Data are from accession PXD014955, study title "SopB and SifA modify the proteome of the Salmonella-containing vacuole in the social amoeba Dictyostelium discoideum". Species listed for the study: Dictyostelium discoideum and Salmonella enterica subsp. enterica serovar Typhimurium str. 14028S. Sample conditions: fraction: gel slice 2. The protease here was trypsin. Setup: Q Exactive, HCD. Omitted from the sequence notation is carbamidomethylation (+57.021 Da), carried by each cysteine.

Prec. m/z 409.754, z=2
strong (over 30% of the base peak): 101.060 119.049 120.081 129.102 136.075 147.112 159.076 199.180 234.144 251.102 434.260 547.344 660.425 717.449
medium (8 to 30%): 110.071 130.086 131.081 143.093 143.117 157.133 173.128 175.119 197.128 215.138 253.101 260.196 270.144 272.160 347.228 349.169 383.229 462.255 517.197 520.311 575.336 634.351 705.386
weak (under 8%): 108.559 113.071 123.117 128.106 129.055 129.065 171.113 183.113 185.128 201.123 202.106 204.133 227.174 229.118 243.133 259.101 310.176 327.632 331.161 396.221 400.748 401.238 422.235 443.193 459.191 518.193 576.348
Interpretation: TGIISSIK (confidence 0.99)
Modifications: none | Calculated mass: 817.4909 Da | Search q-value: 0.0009 | Taxon: Dictyostelium discoideum | Neutral mass: 817.493 Da | Stretches of unproven order: none
Labelled peaks:
* 147.112 = y1
* 260.196 = y2
* 347.228 = y3
* 434.260 = y4
* 547.344 = y5
* 660.425 = y6
* 717.449 = y7
* 159.076 = b2
* 272.160 = b3
* 129.102 = y1-H2O
* 130.086 = y1-NH3
* 131.081 = a2
* 400.748 = p-H2O++
* 401.238 = p-NH3++